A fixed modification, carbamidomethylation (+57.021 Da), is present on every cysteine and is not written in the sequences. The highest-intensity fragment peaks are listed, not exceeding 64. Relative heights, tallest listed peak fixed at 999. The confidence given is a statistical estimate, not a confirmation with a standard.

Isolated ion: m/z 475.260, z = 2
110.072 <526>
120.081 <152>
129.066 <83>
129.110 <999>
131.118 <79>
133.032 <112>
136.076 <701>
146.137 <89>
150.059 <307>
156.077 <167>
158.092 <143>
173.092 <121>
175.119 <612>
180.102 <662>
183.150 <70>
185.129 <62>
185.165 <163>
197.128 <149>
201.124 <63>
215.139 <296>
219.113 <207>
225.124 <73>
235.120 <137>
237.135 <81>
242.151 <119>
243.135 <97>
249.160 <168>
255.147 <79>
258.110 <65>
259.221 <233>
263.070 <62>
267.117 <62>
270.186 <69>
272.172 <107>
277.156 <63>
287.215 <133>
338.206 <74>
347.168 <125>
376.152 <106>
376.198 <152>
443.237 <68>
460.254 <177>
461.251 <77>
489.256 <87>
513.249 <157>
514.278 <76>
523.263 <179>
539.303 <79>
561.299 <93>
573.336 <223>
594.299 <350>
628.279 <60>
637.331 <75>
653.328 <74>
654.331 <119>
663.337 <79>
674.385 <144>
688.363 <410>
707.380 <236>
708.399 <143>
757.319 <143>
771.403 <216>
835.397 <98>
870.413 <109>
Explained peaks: imm(F) (120.081) | y1-NH3 (158.092) | y1 (175.119) | a2 (215.139) | b2-H2O (225.124) | b2 (243.135) | b3-H2O (338.206) | y3 (376.198) | y4 (523.263) | y5 (594.299) | y6 (707.380)
Candidate: EIIAFSNR
Probability: 0.99
Next best: -
Bond coverage: 5 of 7; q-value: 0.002; Protein match: Peroxiredoxin-2 (PRDX2, P32119); Peptide ends: one end was not made by the enzyme; Order not fixed by the main ion series: E1-I2, S6-N7

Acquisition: Sample origin: Homo sapiens. Sample conditions: material: brain tissue, entorhinal cortex; clinical group: Alzheimer's disease (Braak stage III-IV); extract: NAS-d3 chemical acetylation, unenriched peptides (global proteome and acetylome). Digestion: trypsin. MS/MS on Q Exactive HF, fragmentation by HCD.